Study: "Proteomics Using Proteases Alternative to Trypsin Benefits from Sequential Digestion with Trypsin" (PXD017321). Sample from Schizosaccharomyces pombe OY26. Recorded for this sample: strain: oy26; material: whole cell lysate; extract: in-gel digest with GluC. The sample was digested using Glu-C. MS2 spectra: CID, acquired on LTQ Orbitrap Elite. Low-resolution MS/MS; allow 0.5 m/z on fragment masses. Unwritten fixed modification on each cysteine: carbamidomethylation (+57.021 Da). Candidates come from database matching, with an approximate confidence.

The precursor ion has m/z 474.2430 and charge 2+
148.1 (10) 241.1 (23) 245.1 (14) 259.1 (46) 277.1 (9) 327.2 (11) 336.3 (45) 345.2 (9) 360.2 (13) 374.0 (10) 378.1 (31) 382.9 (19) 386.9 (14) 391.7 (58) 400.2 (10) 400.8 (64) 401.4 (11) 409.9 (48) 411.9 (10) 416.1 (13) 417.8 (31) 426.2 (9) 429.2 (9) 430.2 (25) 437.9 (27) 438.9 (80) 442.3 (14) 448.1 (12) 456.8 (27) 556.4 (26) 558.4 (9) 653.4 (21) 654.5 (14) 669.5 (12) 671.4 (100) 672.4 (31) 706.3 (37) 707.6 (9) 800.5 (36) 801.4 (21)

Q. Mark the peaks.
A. 148.1 = y1+ +E, 277.1 = y2+ +E, 706.3 = y6+, 417.8 = y7++ +K, 556.4 = b5+, 671.4 = b6+ +D, 336.3 = b6++, 800.5 = b7+ +E, 400.8 = b7++, 259.1 = y2-H2O+, 653.4 = b6-H2O+, 672.4 = b6+ 13C, 801.4 = b7+ 13C

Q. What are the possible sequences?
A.
1. LKRSADEE, 99%